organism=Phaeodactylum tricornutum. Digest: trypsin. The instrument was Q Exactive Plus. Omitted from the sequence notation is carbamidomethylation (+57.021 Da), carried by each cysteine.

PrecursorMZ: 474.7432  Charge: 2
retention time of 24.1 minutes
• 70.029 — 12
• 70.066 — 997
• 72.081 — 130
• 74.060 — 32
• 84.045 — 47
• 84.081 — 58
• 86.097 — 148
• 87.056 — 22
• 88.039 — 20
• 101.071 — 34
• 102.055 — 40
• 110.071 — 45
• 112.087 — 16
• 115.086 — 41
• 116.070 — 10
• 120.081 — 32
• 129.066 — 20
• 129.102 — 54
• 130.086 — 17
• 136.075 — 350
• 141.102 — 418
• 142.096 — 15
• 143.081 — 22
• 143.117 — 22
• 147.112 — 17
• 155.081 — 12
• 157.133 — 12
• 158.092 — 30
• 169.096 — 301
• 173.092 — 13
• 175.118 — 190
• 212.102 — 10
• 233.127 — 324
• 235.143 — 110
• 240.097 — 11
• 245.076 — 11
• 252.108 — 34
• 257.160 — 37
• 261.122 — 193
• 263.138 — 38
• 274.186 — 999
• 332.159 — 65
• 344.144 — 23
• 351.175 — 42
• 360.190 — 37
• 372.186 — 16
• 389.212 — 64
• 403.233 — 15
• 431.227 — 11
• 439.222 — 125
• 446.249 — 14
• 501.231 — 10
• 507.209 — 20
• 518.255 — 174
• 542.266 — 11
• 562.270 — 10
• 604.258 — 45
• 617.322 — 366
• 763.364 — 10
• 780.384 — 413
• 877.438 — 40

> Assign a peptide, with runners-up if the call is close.
APYVEDVR, 99%

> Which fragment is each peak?
y2 = 274.186, P immonium = 70.066, a2 = 141.102, y6 = 780.384, y5 = 617.322, Y immonium = 136.075, int(PY-CO) = 233.127, b2 = 169.096, int(PY) = 261.122, y1 = 175.118, y4 = 518.255, V immonium = 72.081, y7++ = 439.222, int(YV-CO) = 235.143, b3 = 332.159, y3 = 389.212, E-H2O immonium = 84.045, int(PYVED) = 604.258, E immonium = 102.055, y7 = 877.438, int(YV) = 263.138, y2-NH3 = 257.160, int(PYV) = 360.190, y1-NH3 = 158.092, int(VED) = 344.144, int(YVED) = 507.209, D immonium = 88.039, R-NH3 immonium = 112.087, y3-NH3 = 372.186, a4 = 403.233, int(ED) = 245.076, b4 = 431.227, y6-NH3 = 763.364, y4-NH3 = 501.231

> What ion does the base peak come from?
Ion y2 is the peak at m/z 274.186: the last 2 residues (VR), charge 1+.

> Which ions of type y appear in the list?
y1, y2, y3, y4, y5, y6 and y7.